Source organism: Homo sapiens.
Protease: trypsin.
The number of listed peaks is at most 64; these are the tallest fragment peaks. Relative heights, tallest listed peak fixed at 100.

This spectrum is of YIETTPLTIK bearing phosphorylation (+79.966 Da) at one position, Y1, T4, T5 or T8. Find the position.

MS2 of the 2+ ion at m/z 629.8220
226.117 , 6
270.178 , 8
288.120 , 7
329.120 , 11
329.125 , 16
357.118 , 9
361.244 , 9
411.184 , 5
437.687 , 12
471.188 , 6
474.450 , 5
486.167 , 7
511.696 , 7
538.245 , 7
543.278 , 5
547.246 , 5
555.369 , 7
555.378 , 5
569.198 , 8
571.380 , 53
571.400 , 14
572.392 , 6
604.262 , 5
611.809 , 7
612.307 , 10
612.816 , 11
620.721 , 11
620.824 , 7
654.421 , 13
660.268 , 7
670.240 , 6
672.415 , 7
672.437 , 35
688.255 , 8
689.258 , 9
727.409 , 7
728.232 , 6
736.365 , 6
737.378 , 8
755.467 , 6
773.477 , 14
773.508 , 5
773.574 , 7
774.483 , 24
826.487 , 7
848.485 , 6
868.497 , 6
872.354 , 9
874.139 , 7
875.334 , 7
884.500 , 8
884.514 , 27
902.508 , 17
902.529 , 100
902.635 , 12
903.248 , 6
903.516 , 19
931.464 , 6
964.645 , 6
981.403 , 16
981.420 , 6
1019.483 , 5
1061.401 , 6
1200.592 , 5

Modified at Y1: Y(ph)IETTPLTIK. There is a fit between b2 at 357.118, y7 at 773.477 and y8 at 902.529 and Y1, and none between b2 at 357.118, y7 at 773.477 and y8 at 902.529 and T4. A modification at Y1 accounts for y6 at 672.437, y7 at 773.477 and y8 at 902.529, whereas one at T5 does not. y5 at 571.380, y6 at 672.437 and y8 at 902.529: consistent with Y1, not with T8.

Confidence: 0.99
Peaks accounted for: 329.125 a2 | 357.118 b2 | 361.244 y3 | 486.167 b3 | 569.198 b4-H2O | 571.380 y5 | 620.824 precursor-H2O^2+ | 654.421 y6-H2O | 660.268 a5 | 670.240 b5-H2O | 672.437 y6 | 688.255 b5 | 755.467 y7-H2O | 773.477 y7 | 884.514 y8-H2O | 902.529 y8 | 981.420 b8-H2O